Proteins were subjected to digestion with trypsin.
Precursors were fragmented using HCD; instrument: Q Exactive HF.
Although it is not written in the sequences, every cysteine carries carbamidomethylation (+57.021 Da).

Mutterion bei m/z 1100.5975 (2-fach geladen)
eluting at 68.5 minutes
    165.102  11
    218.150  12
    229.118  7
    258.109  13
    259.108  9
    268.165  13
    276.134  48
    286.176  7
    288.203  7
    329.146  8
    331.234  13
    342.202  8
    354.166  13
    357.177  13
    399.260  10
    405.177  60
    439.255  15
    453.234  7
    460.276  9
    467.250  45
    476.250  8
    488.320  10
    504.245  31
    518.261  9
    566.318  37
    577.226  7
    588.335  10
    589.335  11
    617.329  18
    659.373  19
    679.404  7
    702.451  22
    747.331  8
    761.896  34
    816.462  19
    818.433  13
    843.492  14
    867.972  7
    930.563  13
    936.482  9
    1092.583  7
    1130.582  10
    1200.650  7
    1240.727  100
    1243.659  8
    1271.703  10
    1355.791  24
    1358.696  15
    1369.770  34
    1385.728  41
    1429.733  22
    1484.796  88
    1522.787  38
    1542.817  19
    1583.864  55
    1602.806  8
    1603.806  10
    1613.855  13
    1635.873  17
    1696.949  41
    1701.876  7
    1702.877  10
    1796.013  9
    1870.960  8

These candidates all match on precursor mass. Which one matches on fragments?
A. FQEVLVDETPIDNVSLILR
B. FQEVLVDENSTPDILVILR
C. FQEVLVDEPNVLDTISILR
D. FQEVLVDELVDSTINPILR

C. How many b and y ions match? 11 for A, 11 for B, 14 for C and 12 for D.

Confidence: high, 99%
Peak assignments:
229.12 EV internal
258.11 QE internal
259.11 b2-NH3
276.13 b2
288.20 y2
342.20 EVL internal
357.18 QEV internal
405.18 b3
476.25 a4
488.32 y4
504.25 b4
589.34 a5
617.33 b5
702.45 y6
930.56 y8
1240.73 y11
1369.77 y12
1484.80 y13
1583.86 y14
1696.95 y15
1796.01 y16